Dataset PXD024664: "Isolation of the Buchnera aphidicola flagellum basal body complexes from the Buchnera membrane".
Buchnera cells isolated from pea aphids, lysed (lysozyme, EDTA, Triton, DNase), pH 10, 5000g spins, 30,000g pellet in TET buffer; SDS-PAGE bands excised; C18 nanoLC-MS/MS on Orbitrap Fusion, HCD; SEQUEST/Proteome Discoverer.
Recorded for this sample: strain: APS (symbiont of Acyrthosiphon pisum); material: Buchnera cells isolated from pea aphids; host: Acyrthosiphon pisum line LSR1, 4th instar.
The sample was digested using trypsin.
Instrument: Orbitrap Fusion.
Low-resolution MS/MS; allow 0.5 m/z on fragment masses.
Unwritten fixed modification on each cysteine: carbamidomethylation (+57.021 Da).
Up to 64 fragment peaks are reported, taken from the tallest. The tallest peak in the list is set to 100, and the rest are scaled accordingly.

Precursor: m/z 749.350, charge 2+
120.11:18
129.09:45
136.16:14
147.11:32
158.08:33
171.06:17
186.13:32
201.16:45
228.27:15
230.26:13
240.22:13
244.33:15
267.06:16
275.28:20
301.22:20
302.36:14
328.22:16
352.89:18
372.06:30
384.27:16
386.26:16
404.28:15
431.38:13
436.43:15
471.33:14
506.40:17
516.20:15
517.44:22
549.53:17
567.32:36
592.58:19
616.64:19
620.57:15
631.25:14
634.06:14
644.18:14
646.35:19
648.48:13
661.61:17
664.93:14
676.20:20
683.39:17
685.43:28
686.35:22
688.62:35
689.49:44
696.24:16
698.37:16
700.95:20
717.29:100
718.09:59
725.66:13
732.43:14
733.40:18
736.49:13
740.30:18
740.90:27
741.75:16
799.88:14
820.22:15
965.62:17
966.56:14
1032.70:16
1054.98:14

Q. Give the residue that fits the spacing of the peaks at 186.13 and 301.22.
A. Subtraction gives 115.09, which matches the residue mass of aspartate (D) (115.03).

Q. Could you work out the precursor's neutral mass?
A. Neutral mass = 2 × (m/z − 1.00728) = 1496.685 Da.

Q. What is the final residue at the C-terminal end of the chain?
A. That is lysine (K).

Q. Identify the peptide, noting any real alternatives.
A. NADTMTM(ox)AEIEKK
Confidence: 85%
Alternative assignments: NADTM(ox)TMAEIEKK (10%)
The site of the modification is ambiguous.

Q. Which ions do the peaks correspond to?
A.
* 147.11 = y1
* 275.28 = y2
* 404.28 = y3
* 517.44 = y4
* 646.35 = y5
* 717.29 = y6
* 965.62 = y8
* 186.13 = b2
* 301.22 = b3
* 129.09 = y1-H2O
* 386.26 = y3-H2O
* 384.27 = b4-H2O
* 516.20 = b5-NH3
* 158.08 = a2
* 740.30 = prec-H2O^2

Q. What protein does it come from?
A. Dihydrolipoyllysine-residue succinyltransferase component of 2-oxoglutarate dehydrogenase complex (sucB, P57389), residues 301 to 313.

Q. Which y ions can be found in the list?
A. y1, y2, y3, y4, y5, y6 and y8.

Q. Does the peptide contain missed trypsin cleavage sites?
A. Total missed: 1 (after K12).

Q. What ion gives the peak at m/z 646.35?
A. m/z 646.35 corresponds to y5, i.e. the last 5 residues (EIEKK), charge 1+.